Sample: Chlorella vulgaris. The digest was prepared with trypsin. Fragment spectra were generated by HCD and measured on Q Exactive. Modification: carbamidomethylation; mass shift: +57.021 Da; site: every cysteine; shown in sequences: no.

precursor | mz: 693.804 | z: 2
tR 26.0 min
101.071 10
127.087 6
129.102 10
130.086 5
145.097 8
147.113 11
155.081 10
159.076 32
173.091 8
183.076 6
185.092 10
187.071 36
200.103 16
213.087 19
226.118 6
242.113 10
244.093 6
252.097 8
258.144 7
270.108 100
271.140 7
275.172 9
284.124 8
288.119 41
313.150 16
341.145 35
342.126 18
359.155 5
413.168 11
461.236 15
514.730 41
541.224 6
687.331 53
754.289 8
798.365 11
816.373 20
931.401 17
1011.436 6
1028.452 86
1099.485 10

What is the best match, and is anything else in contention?
DATAPDEPEGEQK [99%]

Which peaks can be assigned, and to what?
270.108 is b3-18 | 1028.452 is y9 | 687.331 is y6 | 288.119 is b3 | 514.730 is y9^2 | 187.071 is b2 | 341.145 is b4-18 | 159.076 is a2 | 816.373 is y7 | 213.087 is int(PD) | 931.401 is y8 | 461.236 is y4 | 413.168 is int(APDE) | 798.365 is y7-18 | 147.113 is y1 | 185.092 is int(PD-28) | 1099.485 is y10 | 129.102 is y1-18 | 101.071 is Imm-Q | 155.081 is int(AT-18) | 275.172 is y2 | 173.091 is int(AT) | 284.124 is int(APD) | 145.097 is int(AT-28) | 258.144 is y2-17 | 541.224 is int(PEGEQ) | 359.155 is b4 | 130.086 is y1-17

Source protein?
Uncharacterized protein (D9Q98_004452, A0A9D4TQ07), residues 106 to 118.